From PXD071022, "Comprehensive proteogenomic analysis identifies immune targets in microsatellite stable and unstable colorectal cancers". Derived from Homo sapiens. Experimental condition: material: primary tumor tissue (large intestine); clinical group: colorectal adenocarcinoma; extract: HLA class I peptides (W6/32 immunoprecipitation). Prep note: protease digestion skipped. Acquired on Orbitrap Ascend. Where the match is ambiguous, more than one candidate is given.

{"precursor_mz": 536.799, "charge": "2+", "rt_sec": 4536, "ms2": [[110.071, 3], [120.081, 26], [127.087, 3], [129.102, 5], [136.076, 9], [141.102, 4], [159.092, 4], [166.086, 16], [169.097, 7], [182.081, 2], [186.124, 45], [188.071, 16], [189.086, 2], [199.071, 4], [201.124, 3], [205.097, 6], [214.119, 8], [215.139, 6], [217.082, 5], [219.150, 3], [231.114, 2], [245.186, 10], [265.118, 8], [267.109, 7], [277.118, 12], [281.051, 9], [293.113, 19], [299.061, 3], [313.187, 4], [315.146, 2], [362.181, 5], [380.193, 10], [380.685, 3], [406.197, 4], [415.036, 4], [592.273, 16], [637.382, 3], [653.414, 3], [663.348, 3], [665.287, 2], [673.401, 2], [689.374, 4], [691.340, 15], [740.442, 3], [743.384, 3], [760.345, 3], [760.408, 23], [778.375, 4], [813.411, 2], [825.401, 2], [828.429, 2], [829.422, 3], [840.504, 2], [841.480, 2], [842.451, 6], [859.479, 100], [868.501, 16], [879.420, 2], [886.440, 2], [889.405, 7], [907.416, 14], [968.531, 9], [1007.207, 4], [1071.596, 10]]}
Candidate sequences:
1. NVVARISQW	99%
Calculated monoisotopic mass: 1071.5825 Da; Explained intensity: 42%; Cleavages seen: 6 of 8; Source protein: Protein C3orf33 (C3orf33, Q6P1S2); Neutral mass: 1071.583 Da; Order not shown by the fragments: N1-V2, R5-I6
Marked peaks:
159.092 → imm W
186.124 → a(2)
201.124 → internal IS
205.097 → y(1)
214.119 → b(2)
313.187 → b(3)
315.146 → y(2)-H2O
653.414 → b(6)
689.374 → y(5)
740.442 → b(7)
743.384 → y(6)-NH3
760.408 → y(6)
840.504 → a(8)
842.451 → y(7)-NH3
859.479 → y(7)
868.501 → b(8)